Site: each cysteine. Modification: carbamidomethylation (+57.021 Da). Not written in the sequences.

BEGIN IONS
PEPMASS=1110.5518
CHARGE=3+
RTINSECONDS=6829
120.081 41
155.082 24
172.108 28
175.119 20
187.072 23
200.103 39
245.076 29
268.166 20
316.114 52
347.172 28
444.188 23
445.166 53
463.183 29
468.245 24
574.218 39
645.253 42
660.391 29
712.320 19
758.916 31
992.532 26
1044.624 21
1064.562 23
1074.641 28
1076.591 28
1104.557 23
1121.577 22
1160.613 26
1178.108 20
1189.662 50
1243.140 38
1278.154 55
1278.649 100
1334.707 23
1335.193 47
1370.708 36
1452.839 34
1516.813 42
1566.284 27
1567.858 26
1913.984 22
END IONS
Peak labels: 1278.649 is y22++ iso1, 1278.154 is y22++, 445.166 is b4-NH3, 316.114 is int. DEA, 1189.662 is y10, 645.253 is b6-NH3, 120.081 is immonium F, 574.218 is b5-NH3, 200.103 is b2, 245.076 is int. DE, 660.391 is y5, 463.183 is int. AFDE, 1074.641 is y9, 172.108 is a2, 347.172 is b3, 1567.858 is y13, 1104.557 is precursor-H2O+++, 1334.707 is y23++, 444.188 is b4-H2O, 1121.577 is y19++, 175.119 is y1, 1178.108 is y20++
Shortlist: {"QAFDEAIAELDTLSEESYKDSTLIMQLLR": 0.90}
PTMs: none; Theoretical neutral mass: 3328.6385 Da; Explained intensity: 61%; Bond coverage: 11 of 28; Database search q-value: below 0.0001; Measured neutral mass: 3328.634 Da

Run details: The specimen is from Solanum lycopersicum. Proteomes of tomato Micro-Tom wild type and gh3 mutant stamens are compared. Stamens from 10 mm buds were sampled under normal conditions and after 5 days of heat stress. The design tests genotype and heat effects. Proteins were subjected to digestion with trypsin. Instrument: Q Exactive.